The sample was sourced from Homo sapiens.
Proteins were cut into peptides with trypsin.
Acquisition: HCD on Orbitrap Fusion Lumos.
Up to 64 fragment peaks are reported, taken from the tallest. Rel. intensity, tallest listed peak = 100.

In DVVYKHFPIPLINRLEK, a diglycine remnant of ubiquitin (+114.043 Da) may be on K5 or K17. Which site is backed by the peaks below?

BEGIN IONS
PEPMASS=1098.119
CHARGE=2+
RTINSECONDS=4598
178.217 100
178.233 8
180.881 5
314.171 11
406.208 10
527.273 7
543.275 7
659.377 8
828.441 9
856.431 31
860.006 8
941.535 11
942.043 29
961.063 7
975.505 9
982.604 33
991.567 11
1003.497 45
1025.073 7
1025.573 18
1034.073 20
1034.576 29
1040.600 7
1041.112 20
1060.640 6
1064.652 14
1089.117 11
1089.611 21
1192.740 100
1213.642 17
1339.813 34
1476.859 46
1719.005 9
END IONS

DVVYK(+114.04)HFPIPLINRLEK, modified at K5. The ion evidence from b7 at 1003.497, y10 at 1192.740 and y12 at 1476.859 matches a modified K5 and not a modification on K17.

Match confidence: firm
Peak assignments: b3 = 314.171, internal-YK(+114.04) = 406.208, internal-K(+114.04)HF = 527.273, y5 = 659.377, a6 = 828.441, b6 = 856.431, y13(2+) = 860.006, y14(2+) = 941.535, a7 = 975.505, y8 = 982.604, b7 = 1003.497, b16(2+) = 1025.073, y16(2+) = 1040.600, parent-H2O(2+) = 1089.117, parent-NH3(2+) = 1089.611, y10 = 1192.740, b9 = 1213.642, y11 = 1339.813, y12 = 1476.859, y13 = 1719.005